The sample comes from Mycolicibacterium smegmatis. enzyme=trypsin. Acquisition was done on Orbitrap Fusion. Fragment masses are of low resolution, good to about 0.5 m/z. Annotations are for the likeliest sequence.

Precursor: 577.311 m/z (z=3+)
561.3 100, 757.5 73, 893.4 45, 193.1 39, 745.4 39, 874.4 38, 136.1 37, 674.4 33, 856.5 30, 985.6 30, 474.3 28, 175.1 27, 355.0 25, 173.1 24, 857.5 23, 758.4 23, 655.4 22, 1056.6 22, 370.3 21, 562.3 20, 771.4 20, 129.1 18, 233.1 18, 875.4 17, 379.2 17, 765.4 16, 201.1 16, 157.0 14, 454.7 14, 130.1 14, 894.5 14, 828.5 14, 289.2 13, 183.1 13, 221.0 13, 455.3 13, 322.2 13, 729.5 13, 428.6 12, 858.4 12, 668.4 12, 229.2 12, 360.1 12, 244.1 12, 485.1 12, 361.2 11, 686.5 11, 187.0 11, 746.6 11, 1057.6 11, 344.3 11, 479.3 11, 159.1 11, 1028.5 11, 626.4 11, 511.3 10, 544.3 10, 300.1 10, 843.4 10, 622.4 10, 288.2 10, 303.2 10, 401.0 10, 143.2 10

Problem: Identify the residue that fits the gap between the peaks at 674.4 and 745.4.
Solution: Gap of 71.0 observed, consistent with residue mass 71.0 for alanine (A).

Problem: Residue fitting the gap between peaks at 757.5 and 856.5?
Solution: That is a gap of 99.0, so it matches valine (V) (residue mass 99.1).

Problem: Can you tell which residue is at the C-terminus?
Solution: R, that is, arginine.

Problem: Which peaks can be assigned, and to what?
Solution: y1 +R (175.1); y3 +GG (289.2); y4 +A (360.1); y5 +N (474.3); y6 +S (561.3); y7 +I (674.4); y8 +A (745.4); y9 +E (874.4); b7 (757.5); b8 +V (856.5); b9 +E (985.6); b10 +A (1056.6); b6-18 (668.4); y6 iso1 (562.3); y8 iso1 (746.6); b7 iso1 (758.4); y9 iso1 (875.4); b10 iso1 (1057.6)

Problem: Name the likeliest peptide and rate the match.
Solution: VRDTLTAVEAISNAGGR
Assignment confidence: 99%